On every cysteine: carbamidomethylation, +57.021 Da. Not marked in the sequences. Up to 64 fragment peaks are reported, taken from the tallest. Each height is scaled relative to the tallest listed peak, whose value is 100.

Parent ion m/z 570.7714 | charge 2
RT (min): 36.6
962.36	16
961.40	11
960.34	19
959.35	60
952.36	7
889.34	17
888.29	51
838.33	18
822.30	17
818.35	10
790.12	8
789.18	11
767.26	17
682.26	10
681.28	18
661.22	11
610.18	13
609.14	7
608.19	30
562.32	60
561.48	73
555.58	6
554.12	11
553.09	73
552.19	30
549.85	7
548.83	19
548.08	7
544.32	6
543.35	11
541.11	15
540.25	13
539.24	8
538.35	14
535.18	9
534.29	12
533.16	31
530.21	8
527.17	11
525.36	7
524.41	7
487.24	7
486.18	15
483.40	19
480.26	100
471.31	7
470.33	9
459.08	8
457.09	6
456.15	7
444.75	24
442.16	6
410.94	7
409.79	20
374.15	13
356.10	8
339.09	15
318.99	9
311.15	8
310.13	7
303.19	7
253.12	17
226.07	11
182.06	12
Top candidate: VGM[+15.9949]TQQQVAY (98%)
Theoretical neutral mass: 1139.5281 Da; Error: +0.1 ppm; Share of listed intensity explained: 40%; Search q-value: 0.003; Source protein: Outer membrane protein assembly factor BamE (bamE, P0A937); Species: Escherichia coli; Cleavage: one end was not made by the enzyme
Explained peaks:
962.36	16 (unknown)
961.40	11 (unknown)
960.34	19 (b9 13C)
959.35	60 (b9)
952.36	7 (unknown)
889.34	17 (b8 13C)
888.29	51 (b8)
838.33	18 (unknown)
822.30	17 (unknown)
818.35	10 (unknown)
790.12	8 (unknown)
789.18	11 (b7)
767.26	17 (unknown)
682.26	10 (unknown)
681.28	18 (unknown)
661.22	11 (b6)
610.18	13 (unknown)
609.14	7 (y5 13C)
608.19	30 (y5)
562.32	60 (unknown)
561.48	73 (parent-H2O^2+)
555.58	6 (unknown)
554.12	11 (unknown)
553.09	73 (unknown)
552.19	30 (unknown)
549.85	7 (unknown)
548.83	19 (unknown)
548.08	7 (unknown)
544.32	6 (unknown)
543.35	11 (unknown)
541.11	15 (unknown)
540.25	13 (unknown)
539.24	8 (unknown)
538.35	14 (unknown)
535.18	9 (unknown)
534.29	12 (b5 13C)
533.16	31 (b5)
530.21	8 (unknown)
527.17	11 (unknown)
525.36	7 (unknown)
524.41	7 (unknown)
487.24	7 (unknown)
486.18	15 (unknown)
483.40	19 (unknown)
480.26	100 (y4)
471.31	7 (unknown)
470.33	9 (unknown)
459.08	8 (unknown)
457.09	6 (unknown)
456.15	7 (unknown)
444.75	24 (unknown)
442.16	6 (unknown)
410.94	7 (unknown)
409.79	20 (unknown)
374.15	13 (unknown)
356.10	8 (unknown)
339.09	15 (unknown)
318.99	9 (unknown)
311.15	8 (unknown)
310.13	7 (unknown)
303.19	7 (unknown)
253.12	17 (y2)
226.07	11 (unknown)
182.06	12 (y1)

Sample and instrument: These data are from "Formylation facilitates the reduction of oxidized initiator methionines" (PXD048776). Species of origin: Escherichia coli. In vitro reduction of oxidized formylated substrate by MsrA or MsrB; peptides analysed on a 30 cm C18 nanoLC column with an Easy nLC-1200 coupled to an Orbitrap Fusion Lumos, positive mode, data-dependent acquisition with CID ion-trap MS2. Sample details: method: C18 nanoLC, Orbitrap Fusion Lumos, positive mode, DDA CID. The digestion used trypsin. Acquired with CID fragmentation. Fragments were measured at unit resolution, so match them within 0.5 m/z.